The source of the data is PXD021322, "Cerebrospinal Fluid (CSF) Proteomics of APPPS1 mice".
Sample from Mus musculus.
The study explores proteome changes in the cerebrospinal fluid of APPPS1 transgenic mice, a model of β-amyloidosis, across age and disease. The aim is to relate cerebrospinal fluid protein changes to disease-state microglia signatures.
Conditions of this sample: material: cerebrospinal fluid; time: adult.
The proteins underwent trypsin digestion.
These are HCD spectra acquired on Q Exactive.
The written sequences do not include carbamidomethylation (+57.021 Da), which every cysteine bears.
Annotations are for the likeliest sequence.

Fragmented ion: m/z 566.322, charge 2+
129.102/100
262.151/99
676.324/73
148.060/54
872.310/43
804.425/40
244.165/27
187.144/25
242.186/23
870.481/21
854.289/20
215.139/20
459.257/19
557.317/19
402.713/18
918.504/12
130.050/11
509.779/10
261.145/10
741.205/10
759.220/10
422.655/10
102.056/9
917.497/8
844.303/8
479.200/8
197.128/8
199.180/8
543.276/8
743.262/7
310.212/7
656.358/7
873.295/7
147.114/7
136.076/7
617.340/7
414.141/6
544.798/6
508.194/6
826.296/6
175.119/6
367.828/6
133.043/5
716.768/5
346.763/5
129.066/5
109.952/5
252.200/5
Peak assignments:
  175.119 y_1
  262.151 y_2
  676.324 y_6
  804.425 y_7
  402.713 y_7 2+
  917.497 y_8
  459.257 y_8 2+
  509.779 y_9 2+
  215.139 b_2
  197.128 b_2-H2O
  310.212 b_3-H2O
  187.144 a_2
  557.317 parent-H2O 2+
  242.186 internal LK
  102.056 imm(E)
Peptide: LTLKGEIDSR
Certainty: 99%
Modified residues: none
Chemical formula: C48H86N14O17
Organism: Mus musculus
Residues the ladder does not order: G5-D8